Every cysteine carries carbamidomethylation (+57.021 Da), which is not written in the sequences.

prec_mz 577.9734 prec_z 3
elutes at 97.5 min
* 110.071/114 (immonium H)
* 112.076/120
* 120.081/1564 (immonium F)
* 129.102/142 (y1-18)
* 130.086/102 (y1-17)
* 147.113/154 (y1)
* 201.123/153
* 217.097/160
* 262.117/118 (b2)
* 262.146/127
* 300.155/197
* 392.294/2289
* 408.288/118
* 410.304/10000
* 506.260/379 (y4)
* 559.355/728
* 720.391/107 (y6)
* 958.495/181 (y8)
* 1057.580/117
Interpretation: FNLDALVTHTLPFDK picked at isotope +1
ID confidence: strong, 85%
Chemical formula: C81H123N19O23 | Intensity explained: 17% | Backbone bonds with an ion: 5 of 14 | Protein match: All-trans-retinol dehydrogenase [NAD(+)] ADH4 (ADH4, P08319) | Protein positions: 346-360 | Species: Homo sapiens | Neutral mass: 1730.898 Da (M+1 peak)

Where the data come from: Origin (species): Homo sapiens. Recorded for this sample: material: liver tissue; method: LC-MS/MS, Q Exactive HF. The enzyme used for digestion was trypsin. Dissociation method: HCD.